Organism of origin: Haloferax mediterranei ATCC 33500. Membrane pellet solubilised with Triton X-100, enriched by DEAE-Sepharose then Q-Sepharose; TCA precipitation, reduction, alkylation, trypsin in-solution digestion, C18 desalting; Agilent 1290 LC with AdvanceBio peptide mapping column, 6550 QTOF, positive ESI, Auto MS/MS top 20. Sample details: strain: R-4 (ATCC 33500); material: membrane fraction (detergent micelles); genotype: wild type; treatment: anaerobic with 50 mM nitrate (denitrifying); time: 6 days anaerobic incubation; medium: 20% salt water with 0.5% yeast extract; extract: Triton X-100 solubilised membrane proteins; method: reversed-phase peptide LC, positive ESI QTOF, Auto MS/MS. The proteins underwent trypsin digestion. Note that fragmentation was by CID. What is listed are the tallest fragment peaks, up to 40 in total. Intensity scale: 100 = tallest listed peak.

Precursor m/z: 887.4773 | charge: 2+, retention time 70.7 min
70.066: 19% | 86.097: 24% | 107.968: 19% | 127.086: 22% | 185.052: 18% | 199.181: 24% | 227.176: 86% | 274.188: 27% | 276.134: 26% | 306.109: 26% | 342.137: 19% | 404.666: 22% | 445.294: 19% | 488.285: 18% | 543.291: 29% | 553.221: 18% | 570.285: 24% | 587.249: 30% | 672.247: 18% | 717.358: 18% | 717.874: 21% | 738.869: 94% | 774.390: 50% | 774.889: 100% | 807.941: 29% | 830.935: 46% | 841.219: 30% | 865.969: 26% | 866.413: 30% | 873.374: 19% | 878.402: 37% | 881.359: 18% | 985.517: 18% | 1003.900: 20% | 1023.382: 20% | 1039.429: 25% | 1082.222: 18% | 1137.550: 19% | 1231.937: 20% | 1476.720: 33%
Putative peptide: no peptide assigned
Measured neutral mass: 1772.940 Da